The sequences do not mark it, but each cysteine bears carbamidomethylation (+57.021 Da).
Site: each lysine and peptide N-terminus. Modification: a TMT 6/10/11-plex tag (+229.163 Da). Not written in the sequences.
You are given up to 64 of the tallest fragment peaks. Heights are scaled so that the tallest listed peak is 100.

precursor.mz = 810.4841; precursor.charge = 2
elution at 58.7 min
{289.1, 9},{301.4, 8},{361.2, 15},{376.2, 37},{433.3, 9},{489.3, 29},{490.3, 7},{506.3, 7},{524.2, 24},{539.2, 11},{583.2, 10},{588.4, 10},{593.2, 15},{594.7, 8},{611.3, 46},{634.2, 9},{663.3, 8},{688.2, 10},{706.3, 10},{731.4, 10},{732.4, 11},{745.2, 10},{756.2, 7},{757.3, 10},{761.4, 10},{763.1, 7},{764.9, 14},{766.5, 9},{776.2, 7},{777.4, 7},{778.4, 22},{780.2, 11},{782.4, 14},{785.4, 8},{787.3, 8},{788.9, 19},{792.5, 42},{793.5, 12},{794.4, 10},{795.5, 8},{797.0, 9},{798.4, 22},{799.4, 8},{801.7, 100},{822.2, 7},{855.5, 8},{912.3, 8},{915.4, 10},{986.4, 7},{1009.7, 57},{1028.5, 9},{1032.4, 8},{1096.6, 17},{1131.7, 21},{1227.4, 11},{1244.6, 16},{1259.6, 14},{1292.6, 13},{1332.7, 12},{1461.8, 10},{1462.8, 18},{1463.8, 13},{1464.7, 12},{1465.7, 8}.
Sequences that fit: {"MYSPGGPLVLK": "firm"}
Modified residues: only the fixed ones; Chemical formula: C70[13C]8H128N14[15N]2O18S; Calculated mass: 1618.9522 Da; From protein: ATP-binding cassette sub-family C member 4 (ABCC4, O15439); Protein positions: 1049-1059; Species: Homo sapiens; Precursor neutral mass: 1618.954 Da; Peptide ends: one end was not made by the enzyme; Residues whose order the peaks leave open: P4-G5, P7-L8
Matched peaks:
b1	361.2
y1	376.2
y2	489.3
y2+i	490.3
b2-H2O	506.3
b2	524.2
a3	583.2
y3	588.4
b3-H2O	593.2
b3	611.3
y5	798.4
y5+i	799.4
parent-H2O²⁺	801.7
b6	822.2
y6	855.5
y8	1009.7
b8	1032.4
y9	1096.6
b10	1244.6
y10	1259.6

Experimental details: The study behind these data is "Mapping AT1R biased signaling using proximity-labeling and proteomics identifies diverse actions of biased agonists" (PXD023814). The biological material was derived from Homo sapiens. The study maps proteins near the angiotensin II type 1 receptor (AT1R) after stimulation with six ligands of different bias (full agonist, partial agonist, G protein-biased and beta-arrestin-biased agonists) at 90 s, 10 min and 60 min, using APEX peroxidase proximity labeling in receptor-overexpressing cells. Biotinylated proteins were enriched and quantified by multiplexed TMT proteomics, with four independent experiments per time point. Experimental condition: material: cells (streptavidin-enriched proximity-labeled proteins); genotype: doxycycline-inducible AT1R-APEX overexpression; extract: biotin-streptavidin enrichment; method: TMT multiplexed labeling, Orbitrap. enzyme=trypsin. The experiment used CID for fragmentation. The fragment scans are low resolution (about ±0.5 m/z).